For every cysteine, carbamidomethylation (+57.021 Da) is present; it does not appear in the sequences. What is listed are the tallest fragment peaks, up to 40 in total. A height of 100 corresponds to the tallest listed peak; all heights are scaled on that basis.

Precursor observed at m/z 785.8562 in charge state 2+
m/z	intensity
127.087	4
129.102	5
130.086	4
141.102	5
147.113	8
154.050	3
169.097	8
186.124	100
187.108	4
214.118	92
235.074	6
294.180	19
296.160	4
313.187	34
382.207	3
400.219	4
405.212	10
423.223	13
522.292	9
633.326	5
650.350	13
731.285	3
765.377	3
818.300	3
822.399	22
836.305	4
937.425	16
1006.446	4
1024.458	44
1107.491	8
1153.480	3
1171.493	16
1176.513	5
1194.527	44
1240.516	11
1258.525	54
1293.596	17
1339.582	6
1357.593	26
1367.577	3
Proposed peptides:
1. NVVSM(ox)SDGDQVEFK (99%)
Mods: oxidation on M5; Precursor error: -0.2 ppm; Share of listed intensity explained: 95%; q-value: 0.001; Protein: Uncharacterized protein (NVIE_016740, A0A060HS03); Protein positions: 560-573; Taxon: Nitrososphaera viennensis; Observed mass: 1569.698 Da
Peak assignments: 147.113 y1 +K | 294.180 y2 +F | 423.223 y3 +E | 522.292 y4 +V | 650.350 y5 +Q | 765.377 y6 +D | 822.399 y7 +G | 937.425 y8 +D | 1024.458 y9 +S | 1171.493 y10 +M(ox) | 1258.525 y11 +S | 1357.593 y12 +V | 214.118 b2 +NV | 313.187 b3 +V | 400.219 b4 +S | 129.102 y1-H2O | 130.086 y1-NH3 | 405.212 y3-H2O | 633.326 y5-NH3 | 1006.446 y9-H2O | 1107.491 y10-CH4SO | 1153.480 y10-H2O | 1194.527 y11-CH4SO | 1240.516 y11-H2O | 1293.596 y12-CH4SO | 1339.582 y12-H2O | 296.160 b3-NH3 | 382.207 b4-H2O | 186.124 a2 | 169.097 int VS-H2O | 187.108 int VS | 235.074 int SM(ox)

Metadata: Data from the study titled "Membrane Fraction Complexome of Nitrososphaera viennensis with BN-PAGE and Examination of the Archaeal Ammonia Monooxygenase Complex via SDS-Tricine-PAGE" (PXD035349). Species of origin: Nitrososphaera viennensis EN76. Experimental condition: strain: EN76; material: membrane fraction; medium: freshwater medium with ammonium chloride and pyruvate; setting: continuous bioreactor culture; extract: n-dodecyl-beta-D-maltoside solubilised membrane proteins, gel bands. For digestion, trypsin was used. MS used: Q Exactive HF. The peak lists were processed by MaxQuant, which moves fragments of known charge to their 1+ m/z.